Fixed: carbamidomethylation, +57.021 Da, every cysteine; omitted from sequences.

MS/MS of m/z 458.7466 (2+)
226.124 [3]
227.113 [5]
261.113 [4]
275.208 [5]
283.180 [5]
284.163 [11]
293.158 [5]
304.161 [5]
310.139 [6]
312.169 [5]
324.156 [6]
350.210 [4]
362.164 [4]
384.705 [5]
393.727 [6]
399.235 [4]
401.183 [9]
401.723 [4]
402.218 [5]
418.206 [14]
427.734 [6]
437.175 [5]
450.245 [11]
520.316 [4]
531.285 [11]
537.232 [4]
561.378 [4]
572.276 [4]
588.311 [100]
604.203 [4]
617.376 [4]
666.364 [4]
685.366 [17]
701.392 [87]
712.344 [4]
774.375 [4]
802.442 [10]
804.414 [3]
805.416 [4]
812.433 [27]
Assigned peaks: 304.161 (y2); 418.206 (y3); 531.285 (y4); 588.311 (y5); 701.392 (y6); 802.442 (y7); 401.723 (y7++); 401.183 (y3-NH3)
First choice: NTLGLNER (high, 99%)
Molecular formula: C37H65N13O14; Calculated mass: 915.4774 Da; Error: +1.4 ppm; Explained intensity: 55%; Backbone bonds with an ion: 6 of 7; Measured neutral mass: 915.479 Da; Stretches of unproven order: E7-R8

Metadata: The origin of the sample is Flavobacterium johnsoniae. Sample conditions: medium: CYE medium. The digesting enzyme was trypsin. The instrument was timsTOF Pro.